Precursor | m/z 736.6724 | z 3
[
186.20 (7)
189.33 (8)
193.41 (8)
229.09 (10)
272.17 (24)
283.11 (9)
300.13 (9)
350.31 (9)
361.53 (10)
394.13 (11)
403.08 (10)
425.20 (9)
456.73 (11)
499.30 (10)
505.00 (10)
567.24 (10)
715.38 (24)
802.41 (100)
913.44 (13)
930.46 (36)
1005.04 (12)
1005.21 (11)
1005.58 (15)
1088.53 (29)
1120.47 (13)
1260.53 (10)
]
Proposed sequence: AGGNQPHNNTEGTQSSENLPR
Match confidence: 90%
Other possibilities: none
Elemental formula: C87H138N32O36; Mass error: +0.1 ppm; Explained intensity: 70%; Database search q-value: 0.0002; Species: Saccharomyces cerevisiae; Precursor neutral mass: 2206.995 Da
Peaks accounted for: internal NN (229.09); y2 (272.17); b4-17 (283.11); b4 (300.13); y8-18^2+ (456.73); y4 (499.30); y6 (715.38); y7 (802.41); y8-17 (913.44); y8 (930.46); y10 (1088.53); b11 (1120.47); b13-18 (1260.53)

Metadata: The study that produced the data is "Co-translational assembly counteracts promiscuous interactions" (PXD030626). The sample was obtained from Saccharomyces cerevisiae. Proteins were cut into peptides with trypsin. Acquisition instrument: Orbitrap Fusion Lumos. Peaks come from MaxQuant's processed lists, in which most multiply charged fragments are given as 1+.